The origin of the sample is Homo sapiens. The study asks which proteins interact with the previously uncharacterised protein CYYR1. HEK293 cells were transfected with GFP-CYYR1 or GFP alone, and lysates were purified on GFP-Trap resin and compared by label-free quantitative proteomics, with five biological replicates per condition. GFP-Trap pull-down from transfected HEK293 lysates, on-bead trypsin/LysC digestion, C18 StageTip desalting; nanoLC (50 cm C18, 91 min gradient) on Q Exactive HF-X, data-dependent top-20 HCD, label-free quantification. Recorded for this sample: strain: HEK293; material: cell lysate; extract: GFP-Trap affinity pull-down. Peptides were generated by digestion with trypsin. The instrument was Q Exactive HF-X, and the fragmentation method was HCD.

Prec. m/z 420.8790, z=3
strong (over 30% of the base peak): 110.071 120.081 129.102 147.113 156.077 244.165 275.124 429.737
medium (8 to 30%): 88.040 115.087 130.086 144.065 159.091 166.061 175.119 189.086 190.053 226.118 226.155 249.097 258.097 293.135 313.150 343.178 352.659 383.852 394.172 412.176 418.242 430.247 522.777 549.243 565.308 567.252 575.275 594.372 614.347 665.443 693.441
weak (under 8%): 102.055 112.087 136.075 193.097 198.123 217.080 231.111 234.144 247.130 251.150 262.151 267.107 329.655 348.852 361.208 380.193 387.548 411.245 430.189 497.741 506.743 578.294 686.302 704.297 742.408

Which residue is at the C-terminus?
Arginine (R)

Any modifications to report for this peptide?
None.

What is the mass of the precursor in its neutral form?
The expression (m/z − 1.00728) × 3 evaluates to 1259.615 Da.

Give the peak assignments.
y1	175.119
y4	565.308
y5^2+	361.208
y6^2+	429.737
y7^2+	522.777
y7^3+	348.852
b2	217.080
a2	189.086
D immonium	88.040
H immonium	110.071
R-17 immonium	112.087
Y immonium	136.075
W immonium	159.091

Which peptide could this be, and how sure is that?
TDWHRYNLR
Estimated confidence: confident, 99%
Alternative assignments: none in contention